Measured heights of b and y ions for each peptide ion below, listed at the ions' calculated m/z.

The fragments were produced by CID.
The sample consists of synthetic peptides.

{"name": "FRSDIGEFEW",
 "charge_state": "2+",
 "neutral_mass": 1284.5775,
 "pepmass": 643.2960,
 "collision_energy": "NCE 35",
 "peakList": [[205.097,260,"y1"],[304.177,40,"b2"],[334.140,90,"y2"],[391.209,40,"b3"],[476.730,60,"b8++"],[481.208,240,"y3"],[506.236,70,"b4"],[541.251,579,"b9++"],[610.251,40,"y4"],[619.320,270,"b5"],[667.272,90,"y5"],[676.341,50,"b6"],[780.356,50,"y6"],[805.384,480,"b7"],[895.383,70,"y7"],[952.452,360,"b8"],[982.415,60,"y8"],[1081.495,999,"b9"]]}

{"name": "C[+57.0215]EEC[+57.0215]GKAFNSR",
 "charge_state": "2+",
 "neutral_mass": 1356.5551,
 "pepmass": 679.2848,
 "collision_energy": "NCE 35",
 "peakList": [[262.151,140,"y2"],[290.081,180,"b2"],[376.194,170,"y3"],[390.212,20,"y7++"],[418.157,30,"b7++"],[419.123,280,"b3"],[470.227,190,"y8++"],[491.691,10,"b8++"],[523.262,470,"y4"],[534.748,440,"y9++"],[548.713,10,"b9++"],[579.154,100,"b4"],[592.229,10,"b10++"],[594.299,999,"y5"],[599.269,120,"y10++"],[636.175,120,"b5"],[722.394,190,"y6"],[764.270,110,"b6"],[779.416,500,"y7"],[835.307,120,"b7"],[939.447,549,"y8"],[982.376,100,"b8"],[1068.489,340,"y9"],[1096.419,60,"b9"],[1183.451,20,"b10"]]}

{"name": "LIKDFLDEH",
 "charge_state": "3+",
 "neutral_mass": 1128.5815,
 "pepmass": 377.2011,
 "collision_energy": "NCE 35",
 "peakList": [[156.077,60,"y1"],[200.577,50,"y3++"],[227.175,140,"b2"],[235.652,10,"b4++"],[257.119,60,"y4++"],[285.119,110,"y2"],[309.186,30,"b5++"],[330.653,20,"y5++"],[365.729,140,"b6++"],[400.146,589,"y3"],[423.242,90,"b7++"],[452.214,999,"y7++"],[470.297,20,"b4"],[508.756,659,"y8++"],[513.230,80,"y4"],[617.366,120,"b5"],[660.299,10,"y5"],[775.326,40,"y6"]]}

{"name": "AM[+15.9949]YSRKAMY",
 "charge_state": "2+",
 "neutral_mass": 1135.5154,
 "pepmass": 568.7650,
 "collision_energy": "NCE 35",
 "peakList": [[219.080,143,"b2"],[313.122,214,"y2"],[412.708,214,"b7++"],[459.729,285,"y7++"],[469.175,143,"b4"],[478.228,999,"b8++"],[512.254,71,"y4"],[533.246,214,"y8++"],[753.371,214,"b6"],[755.387,214,"y6"],[824.408,428,"b7"],[918.450,500,"y7"]]}

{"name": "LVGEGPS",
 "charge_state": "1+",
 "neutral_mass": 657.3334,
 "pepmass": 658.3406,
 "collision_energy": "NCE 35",
 "peakList": [[203.103,90,"y2"],[213.160,90,"b2"],[260.124,260,"y3"],[270.181,70,"b3"],[389.167,160,"y4"],[399.224,420,"b4"],[446.188,999,"y5"],[456.245,340,"b5"],[545.257,70,"y6"],[553.298,70,"b6"]]}

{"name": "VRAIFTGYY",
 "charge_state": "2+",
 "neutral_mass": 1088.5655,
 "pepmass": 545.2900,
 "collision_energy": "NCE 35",
 "peakList": [[182.081,350,"y1"],[220.653,40,"b4++"],[256.177,40,"b2"],[327.214,20,"b3"],[345.145,220,"y2"],[373.221,20,"b7++"],[402.166,100,"y3"],[440.298,679,"b4"],[454.753,470,"b8++"],[503.214,260,"y4"],[587.366,300,"b5"],[650.282,190,"y5"],[688.414,240,"b6"],[745.436,350,"b7"],[763.366,20,"y6"],[834.403,60,"y7"],[908.499,999,"b8"]]}

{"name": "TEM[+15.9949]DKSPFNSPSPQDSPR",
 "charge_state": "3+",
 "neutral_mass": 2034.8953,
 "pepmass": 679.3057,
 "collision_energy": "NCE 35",
 "peakList": [[231.098,90,"b2"],[272.172,30,"y2"],[350.175,260,"y6++"],[359.204,190,"y3"],[378.133,20,"b3"],[393.691,40,"y7++"],[442.217,529,"y8++"],[474.231,70,"y4"],[476.708,110,"b8++"],[485.733,230,"y9++"],[493.160,60,"b4"],[533.729,160,"b9++"],[542.755,90,"y10++"],[577.245,400,"b10++"],[602.289,180,"y5"],[616.289,40,"y11++"],[621.255,80,"b5"],[625.772,40,"b11++"],[664.815,120,"y12++"],[669.288,140,"b12++"],[699.342,420,"y6"],[708.287,180,"b6"],[772.379,40,"y14++"],[781.843,10,"b14++"],[786.374,160,"y7"],[829.892,150,"y15++"],[839.357,70,"b15++"],[882.873,20,"b16++"],[883.427,999,"y8"],[903.410,609,"y16++"],[952.408,160,"b8"],[970.459,160,"y9"],[1066.451,150,"b9"],[1084.502,40,"y10"],[1153.483,230,"b10"],[1337.568,40,"b12"]]}

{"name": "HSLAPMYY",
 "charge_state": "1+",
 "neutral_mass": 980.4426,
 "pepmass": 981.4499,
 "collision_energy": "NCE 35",
 "peakList": [[338.182,80,"b3"],[345.145,120,"y2"],[409.219,669,"b4"],[476.185,20,"y3"],[506.272,30,"b5"],[573.238,829,"y4"],[637.313,190,"b6"],[644.275,300,"y5"],[757.359,60,"y6"],[800.376,999,"b7"],[844.391,30,"y7"]]}

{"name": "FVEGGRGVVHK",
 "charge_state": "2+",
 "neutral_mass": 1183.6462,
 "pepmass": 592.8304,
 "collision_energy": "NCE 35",
 "peakList": [[247.144,80,"b2"],[284.172,100,"y2"],[376.187,30,"b3"],[383.240,50,"y3"],[405.241,190,"y8++"],[451.248,20,"b9++"],[469.762,220,"y9++"],[482.309,10,"y4"],[490.230,40,"b5"],[519.778,999,"b10++"],[539.330,50,"y5"],[646.331,40,"b6"],[695.431,30,"y6"],[752.453,30,"y7"],[802.421,180,"b8"],[809.474,120,"y8"],[901.489,799,"b9"],[938.517,230,"y9"],[1037.585,20,"y10"],[1038.548,440,"b10"]]}

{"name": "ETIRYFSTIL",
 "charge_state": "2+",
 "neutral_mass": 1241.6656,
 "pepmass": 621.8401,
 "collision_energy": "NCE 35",
 "peakList": [[245.186,94,"y2"],[346.234,19,"y3"],[433.266,94,"y4"],[500.283,264,"b4"],[556.293,999,"b9++"],[580.334,38,"y5"],[663.346,38,"b5"],[743.397,38,"y6"],[810.414,245,"b6"],[897.446,94,"b7"],[899.499,38,"y7"],[998.494,471,"b8"],[1111.578,94,"b9"]]}

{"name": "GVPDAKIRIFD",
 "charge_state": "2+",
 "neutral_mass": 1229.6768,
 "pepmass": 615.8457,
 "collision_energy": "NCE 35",
 "peakList": [[431.761,80,"y7++"],[475.793,20,"b9++"],[537.801,999,"y9++"],[549.327,30,"b10++"],[550.298,30,"y4"],[587.335,30,"y10++"],[663.382,40,"y5"],[681.393,10,"b7"],[791.477,20,"y6"],[862.515,40,"y7"],[977.541,10,"y8"],[1074.594,40,"y9"]]}